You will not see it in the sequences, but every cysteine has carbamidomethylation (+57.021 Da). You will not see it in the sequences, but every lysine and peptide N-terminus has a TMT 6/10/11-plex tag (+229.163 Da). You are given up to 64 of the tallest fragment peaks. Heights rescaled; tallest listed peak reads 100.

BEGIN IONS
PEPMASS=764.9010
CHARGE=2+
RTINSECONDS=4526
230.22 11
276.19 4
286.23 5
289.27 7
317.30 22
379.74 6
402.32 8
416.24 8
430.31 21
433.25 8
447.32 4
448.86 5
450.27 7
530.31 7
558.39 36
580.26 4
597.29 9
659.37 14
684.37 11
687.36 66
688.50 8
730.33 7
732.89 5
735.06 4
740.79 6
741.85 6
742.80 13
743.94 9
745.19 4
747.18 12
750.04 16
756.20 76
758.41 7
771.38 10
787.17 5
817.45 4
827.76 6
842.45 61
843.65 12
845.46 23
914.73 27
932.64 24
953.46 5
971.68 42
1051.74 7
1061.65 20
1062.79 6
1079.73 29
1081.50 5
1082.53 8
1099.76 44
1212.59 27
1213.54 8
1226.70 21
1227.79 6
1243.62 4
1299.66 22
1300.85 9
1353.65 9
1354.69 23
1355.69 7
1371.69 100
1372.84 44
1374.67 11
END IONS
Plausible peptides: {"SLQEASSFFQR": "99%"}
Chemical formula: C65[13C]4H106N17[15N]O21 | Precursor error: -0.7 ppm | Matched intensity: 65% | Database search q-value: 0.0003 | Protein: Proline-rich protein 4 (PRR4, Q16378) | Position in protein: 111-121 | Measured neutral mass: 1527.787 Da | Cleavage: one end was not made by the enzyme | Stretches of unproven order: none
Explained peaks:
450.27: y3
597.29: y4
684.37: y5
771.38: y6
842.45: y7
971.68: y8
1099.76: y9
1212.59: y10
317.30: b1
430.31: b2
558.39: b3
687.36: b4
758.41: b5
845.46: b6
932.64: b7
1079.73: b8
1226.70: b9
1354.69: b10
286.23: y2-NH3
433.25: y3-NH3
580.26: y4-NH3
953.46: y8-H2O
1081.50: y9-H2O
1082.53: y9-NH3
1061.65: b8-H2O
289.27: a1
402.32: a2
530.31: a3
659.37: a4
817.45: a6
756.20: prec-H2O^2
688.50: b4 iso1
1062.79: b8-H2O iso1
1213.54: y10 iso1
1227.79: b9 iso1
1355.69: b10 iso1

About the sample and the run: The origin of the sample is Homo sapiens. The digest was prepared with trypsin. Acquisition details: instrument Orbitrap Fusion Lumos, fragmentation CID. MS2 resolution: low (0.5 m/z tolerance).